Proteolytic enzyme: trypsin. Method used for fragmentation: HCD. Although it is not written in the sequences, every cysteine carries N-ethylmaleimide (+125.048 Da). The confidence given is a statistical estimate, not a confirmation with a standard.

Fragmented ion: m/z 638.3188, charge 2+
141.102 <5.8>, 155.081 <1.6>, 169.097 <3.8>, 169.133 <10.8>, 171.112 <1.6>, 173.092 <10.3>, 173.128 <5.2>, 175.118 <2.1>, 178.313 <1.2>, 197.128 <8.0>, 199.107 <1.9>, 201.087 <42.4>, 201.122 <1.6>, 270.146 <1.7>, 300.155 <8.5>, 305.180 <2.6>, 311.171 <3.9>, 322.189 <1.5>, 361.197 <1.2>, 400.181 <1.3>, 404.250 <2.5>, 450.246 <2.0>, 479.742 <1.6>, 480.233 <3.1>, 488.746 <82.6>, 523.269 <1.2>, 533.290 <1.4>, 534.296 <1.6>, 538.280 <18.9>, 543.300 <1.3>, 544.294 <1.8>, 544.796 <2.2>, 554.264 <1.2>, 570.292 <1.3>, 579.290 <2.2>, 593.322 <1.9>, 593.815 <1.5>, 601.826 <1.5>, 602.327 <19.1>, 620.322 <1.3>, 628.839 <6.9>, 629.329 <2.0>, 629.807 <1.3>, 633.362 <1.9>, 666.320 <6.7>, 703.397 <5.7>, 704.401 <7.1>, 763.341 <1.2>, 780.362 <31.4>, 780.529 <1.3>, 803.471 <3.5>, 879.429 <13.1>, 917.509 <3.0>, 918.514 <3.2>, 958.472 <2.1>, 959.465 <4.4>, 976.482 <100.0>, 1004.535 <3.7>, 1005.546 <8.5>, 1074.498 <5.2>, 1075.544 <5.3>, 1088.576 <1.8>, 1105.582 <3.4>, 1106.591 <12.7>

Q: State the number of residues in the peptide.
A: Peptide length = 11 residues.

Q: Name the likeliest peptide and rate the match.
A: AEVPVNSEQFR
How sure: 99%

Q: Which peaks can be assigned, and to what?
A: 976.482: y8, 488.746: y8 2+, 201.087: b2, 780.362: y6, 538.280: y9 2+, 879.429: y7, 169.133: int. VP-CO, 173.092: a2, 300.155: b3, 197.128: int. VP, 666.320: y5, 1075.544: y9, 959.465: y8-NH3, 311.171: int. PVN, 480.233: y8-NH3 2+, 579.290: y4, 958.472: y8-H2O, 175.118: y1, 450.246: y3, 479.742: y8-H2O 2+, 322.189: y2, 629.807: precursor-NH3 2+, 763.341: y6-NH3
Apparently also in the isolation window: APTSNVAVEVGTK (2+), giving 169.097: b2, 270.146: b3, 305.180: y3, 404.250: y4, 533.290: y5, 703.397: y7